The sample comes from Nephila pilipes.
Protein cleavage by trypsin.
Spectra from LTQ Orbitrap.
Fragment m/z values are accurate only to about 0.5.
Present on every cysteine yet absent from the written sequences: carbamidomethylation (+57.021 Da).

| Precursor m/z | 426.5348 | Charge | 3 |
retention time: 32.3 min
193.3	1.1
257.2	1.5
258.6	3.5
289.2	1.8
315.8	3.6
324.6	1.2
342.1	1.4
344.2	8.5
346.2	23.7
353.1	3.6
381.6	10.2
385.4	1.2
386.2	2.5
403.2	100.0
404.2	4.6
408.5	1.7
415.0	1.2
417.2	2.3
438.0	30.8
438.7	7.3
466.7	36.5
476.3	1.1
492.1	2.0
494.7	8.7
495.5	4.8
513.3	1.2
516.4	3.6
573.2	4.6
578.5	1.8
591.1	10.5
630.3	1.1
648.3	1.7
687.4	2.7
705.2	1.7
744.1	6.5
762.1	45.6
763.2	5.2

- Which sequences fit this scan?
  SM[+15.9949]ADAVGGGLGGNR
Est. probability: 99%

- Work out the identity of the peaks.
  258.6: y5++, 344.2: y8++ or b8-H2O++, 346.2: y3+, 353.1: b8++, 381.6: b9++, 386.2: y4-NH3+, 403.2: y4+, 404.2: y4+ iso1, 438.0: b10++, 466.7: b11++, 516.4: y5+, 591.1: b6+, 687.4: y8+, 762.1: b9+, 763.2: b9+ iso1

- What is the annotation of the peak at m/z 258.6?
  Peak at m/z 258.6, assigned y5++: the last 5 residues (LGGNR), charge 2+.

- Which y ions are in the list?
  y3, y4, y5 and y8.

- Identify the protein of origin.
  Uncharacterized protein (NPIL_72661, A0A8X6MMH5), residues 762 to 775.